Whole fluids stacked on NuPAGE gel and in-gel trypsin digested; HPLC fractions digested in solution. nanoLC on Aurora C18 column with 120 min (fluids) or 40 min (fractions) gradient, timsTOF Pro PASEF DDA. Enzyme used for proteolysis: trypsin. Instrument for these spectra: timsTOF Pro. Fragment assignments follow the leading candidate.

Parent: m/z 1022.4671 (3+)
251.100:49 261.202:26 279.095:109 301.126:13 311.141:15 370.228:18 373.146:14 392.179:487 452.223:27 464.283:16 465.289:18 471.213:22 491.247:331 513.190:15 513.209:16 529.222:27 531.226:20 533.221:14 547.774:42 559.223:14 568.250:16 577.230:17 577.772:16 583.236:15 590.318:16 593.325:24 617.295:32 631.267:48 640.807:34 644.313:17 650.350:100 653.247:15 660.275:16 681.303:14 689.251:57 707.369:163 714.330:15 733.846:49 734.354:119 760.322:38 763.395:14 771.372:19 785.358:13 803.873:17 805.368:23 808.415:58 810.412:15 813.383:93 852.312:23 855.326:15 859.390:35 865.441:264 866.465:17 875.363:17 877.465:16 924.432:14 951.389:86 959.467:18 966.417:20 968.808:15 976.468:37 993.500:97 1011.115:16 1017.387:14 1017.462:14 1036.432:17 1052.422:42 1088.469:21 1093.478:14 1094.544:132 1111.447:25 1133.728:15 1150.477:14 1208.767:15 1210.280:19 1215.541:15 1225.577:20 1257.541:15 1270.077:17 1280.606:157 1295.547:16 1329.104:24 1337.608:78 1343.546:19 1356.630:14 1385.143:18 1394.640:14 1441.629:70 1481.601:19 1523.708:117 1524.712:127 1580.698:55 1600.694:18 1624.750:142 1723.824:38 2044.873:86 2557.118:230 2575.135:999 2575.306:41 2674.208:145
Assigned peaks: 464.283 is y4, 593.325 is y5 +E, 650.350 is y6 +G, 707.369 is y7 +G, 808.415 is y8 +T, 865.441 is y9 +G, 993.500 is y10 +Q, 1094.544 is y11 +T, 547.774 is y11++, 1280.606 is y13 +GE, 640.807 is y13++, 733.846 is y14++ +W, 1523.708 is y15 +G, 1624.750 is y16 +T, 1723.824 is y17 +V, 1088.469 is y20++ +EC(+57.02)Y, 2575.135 is y24, 2674.208 is y25 +V, 1337.608 is y25++, 279.095 is b2 +DY, 392.179 is b3 +I, 491.247 is b4 +V, 1441.629 is b12, 976.468 is y10-NH3, 803.873 is y16-H2O++, 2557.118 is y24-H2O, 1329.104 is y25-NH3++, 1385.143 is y26-H2O++, 771.372 is b7-H2O, 251.100 is a2, 301.126 is internal-GWG, 373.146 is internal-WGE, 529.222 is internal-PSNTE, 689.251 is internal-PSNTEC(+57.02), 1524.712 is y15 iso1
Peptide candidates:
1) DYIVPSNTEC(+57.02)YVTGWGETQGTGGEGFLK (99%)
Mods: carbamidomethylation on C10
Elemental formula: C135H197N33O47S
Calculated mass: 3064.3760 Da
Precursor error: +1.1 ppm
Intensity explained: 73%
Precursor neutral mass: 3064.379 Da